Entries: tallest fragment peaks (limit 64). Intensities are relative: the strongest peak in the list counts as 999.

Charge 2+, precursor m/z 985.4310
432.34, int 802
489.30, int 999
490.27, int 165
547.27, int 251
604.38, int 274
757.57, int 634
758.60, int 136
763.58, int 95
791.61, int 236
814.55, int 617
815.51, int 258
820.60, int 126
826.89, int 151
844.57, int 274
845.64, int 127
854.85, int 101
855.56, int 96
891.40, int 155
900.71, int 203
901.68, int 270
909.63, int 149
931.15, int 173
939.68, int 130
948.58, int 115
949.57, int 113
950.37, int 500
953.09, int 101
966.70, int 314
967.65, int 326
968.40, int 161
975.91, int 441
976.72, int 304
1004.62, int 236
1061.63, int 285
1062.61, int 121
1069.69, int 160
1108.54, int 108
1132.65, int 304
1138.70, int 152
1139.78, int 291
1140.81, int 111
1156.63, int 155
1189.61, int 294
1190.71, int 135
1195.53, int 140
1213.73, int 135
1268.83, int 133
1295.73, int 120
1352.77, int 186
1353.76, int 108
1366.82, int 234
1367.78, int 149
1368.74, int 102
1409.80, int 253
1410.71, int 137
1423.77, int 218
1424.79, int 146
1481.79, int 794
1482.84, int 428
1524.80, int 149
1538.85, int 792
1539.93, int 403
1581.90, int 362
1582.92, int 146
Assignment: LGFAGD(cam)GYQC(cam)SPIDPC(cam)R [toss-up]; LGFAGDGYQC(cam)SPID(cam)PC(cam)R [long shot]
Ions assigned under the best match: y3 432.34 | y4 547.27 | y6 757.57 | y6 M+1 758.60 | y13^2 791.61 | b8-H2O 820.60 | y7 844.57 | y7 M+1 845.64 | y15^2 900.71 | b9-H2O 948.58 | b9 966.70 | y8 1004.62 | b10-H2O 1108.54 | y9 1132.65 | b11 1213.73 | y10 1295.73 | y11 1352.77 | y11 M+1 1353.76 | b13 1423.77 | b13 M+1 1424.79 | y12 1524.80 | b14 1538.85 | b14 M+1 1539.93 | y13 1581.90 | y13 M+1 1582.92

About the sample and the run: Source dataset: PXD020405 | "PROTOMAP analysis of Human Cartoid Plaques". Species sampled: Homo sapiens. Recorded for this sample: material: carotid atherosclerotic plaque tissue; clinical group: carotid atherosclerosis; method: SDS-PAGE in-gel tryptic digest, label-free LC-MS/MS; fraction: gel band 1. Enzyme used for proteolysis: trypsin. Fragmentation by CID. Low-resolution MS/MS; allow 0.5 m/z on fragment masses.